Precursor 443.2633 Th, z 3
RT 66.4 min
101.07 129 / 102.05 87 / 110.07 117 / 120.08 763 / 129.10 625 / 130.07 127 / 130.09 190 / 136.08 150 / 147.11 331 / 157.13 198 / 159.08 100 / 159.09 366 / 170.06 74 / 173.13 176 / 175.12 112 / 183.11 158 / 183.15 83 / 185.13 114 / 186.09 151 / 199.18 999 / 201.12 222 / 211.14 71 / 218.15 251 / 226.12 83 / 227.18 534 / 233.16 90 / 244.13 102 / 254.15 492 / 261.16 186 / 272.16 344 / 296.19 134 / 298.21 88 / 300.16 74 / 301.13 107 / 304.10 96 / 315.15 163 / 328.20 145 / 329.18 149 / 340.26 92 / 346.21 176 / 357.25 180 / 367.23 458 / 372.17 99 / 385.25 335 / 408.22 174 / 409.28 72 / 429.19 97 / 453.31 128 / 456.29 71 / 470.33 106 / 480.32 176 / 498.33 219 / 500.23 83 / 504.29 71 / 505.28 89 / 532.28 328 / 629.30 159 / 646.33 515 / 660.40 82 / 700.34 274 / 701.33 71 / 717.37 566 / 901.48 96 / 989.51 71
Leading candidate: LLLSALANWQAK (prob. 0.99)
Share of listed intensity explained: 68%
Bonds covered: 10 of 11
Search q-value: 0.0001
Observed mass: 1326.768 Da
Assignments:
101.07 129 imm Q / 102.05 87 ? / 110.07 117 ? / 120.08 763 ? / 129.10 625 y1-H2O+ / 130.07 127 ? / 130.09 190 y1-NH3+ / 136.08 150 ? / 147.11 331 y1+ / 157.13 198 internal AL-CO / 159.08 100 internal SA / 159.09 366 imm W / 170.06 74 ? / 173.13 176 ? / 175.12 112 ? / 183.11 158 ? / 183.15 83 ? / 185.13 114 internal AL / 186.09 151 internal AN / 199.18 999 a2+ / 201.12 222 y2-NH3+ / 211.14 71 ? / 218.15 251 y2+ / 226.12 83 ? / 227.18 534 b2+ / 233.16 90 ? / 244.13 102 ? / 254.15 492 internal LSA-H2O / 261.16 186 ? / 272.16 344 internal LSA / 296.19 134 ? / 298.21 88 ? / 300.16 74 ? / 301.13 107 internal NW / 304.10 96 ? / 315.15 163 internal WQ / 328.20 145 y3-H2O+ / 329.18 149 y3-NH3+ / 340.26 92 b3+ / 346.21 176 y3+ / 357.25 180 ? / 367.23 458 ? / 372.17 99 internal ANW / 385.25 335 internal LLSA / 408.22 174 ? / 409.28 72 b4-H2O+ / 429.19 97 internal NWQ / 453.31 128 ? / 456.29 71 ? / 470.33 106 a5+ / 480.32 176 b5-H2O+ / 498.33 219 b5+ / 500.23 83 internal ANWQ / 504.29 71 ? / 505.28 89 ? / 532.28 328 y4+ / 629.30 159 y5-NH3+ / 646.33 515 y5+ / 660.40 82 ? / 700.34 274 y6-NH3+ / 701.33 71 ? / 717.37 566 y6+ / 901.48 96 y8+ / 989.51 71 ?

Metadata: Organism: Maribacter sp. MAR_2009_72. The sample: strain: MAR_2009_72 (DSM 29384); material: cells; medium: HaHa_100V with 0.3 g/L casamino acids; treatment: galactose; dose: 2 g/L; time: harvest at OD600 0.25. Proteins were proteolysed with trypsin. Acquisition: HCD on Q Exactive HF.